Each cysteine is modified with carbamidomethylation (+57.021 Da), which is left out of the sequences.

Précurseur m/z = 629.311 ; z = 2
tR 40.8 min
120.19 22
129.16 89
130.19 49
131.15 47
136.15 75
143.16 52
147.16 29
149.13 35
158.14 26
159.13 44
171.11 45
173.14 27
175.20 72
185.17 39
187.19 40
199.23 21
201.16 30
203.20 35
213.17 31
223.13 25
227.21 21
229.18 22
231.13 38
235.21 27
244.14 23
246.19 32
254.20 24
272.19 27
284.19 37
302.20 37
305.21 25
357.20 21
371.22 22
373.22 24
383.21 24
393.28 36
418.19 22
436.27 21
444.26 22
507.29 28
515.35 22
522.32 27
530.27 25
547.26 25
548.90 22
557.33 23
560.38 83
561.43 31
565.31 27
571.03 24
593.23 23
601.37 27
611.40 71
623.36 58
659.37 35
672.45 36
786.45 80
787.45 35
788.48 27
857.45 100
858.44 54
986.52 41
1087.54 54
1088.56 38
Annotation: y1 +R (175.20), y3 +AF (393.28), y4 +E (522.32), y5 +T (623.36), y6 +Y (786.45), y7 +A (857.45), y8 +E (986.52), y9 +T (1087.54), b2 +VA (171.11), b3 +T (272.19), y1-NH3 (158.14), y2-NH3 (305.21), b3-H2O (254.20), b4-H2O (383.21), a2 (143.16), a3 (244.14), a4 (373.22), a5 (444.26), imm(F) (120.19), imm(Y) (136.15), y6 M+1 (787.45), y7 M+1 (858.44), y9 M+1 (1088.56)
Putative peptide: VATEAYTEAFR (confident)
Modifications: none | Elemental formula: C56H84N14O19 | Calculated mass: 1256.6037 Da | Share of listed intensity explained: 42% | Backbone bonds with an ion: 8 of 10 | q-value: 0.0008 | Measured neutral mass: 1256.607 Da | Order not shown by the fragments: V1-A2, A9-F10

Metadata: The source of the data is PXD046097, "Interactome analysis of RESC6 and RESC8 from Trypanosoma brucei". Taxonomy: Trypanosoma brucei. Experimental condition: strain: procyclic form 29-13; material: mitochondrial extract; extract: streptavidin pulldown of biotinylated proteins; genotype: RESC8-TurboID, RESC14 RNAi. Protein cleavage by trypsin. Instrument: Orbitrap Fusion Lumos; fragmentation: HCD. Expect fragment mass errors of up to 0.5 m/z.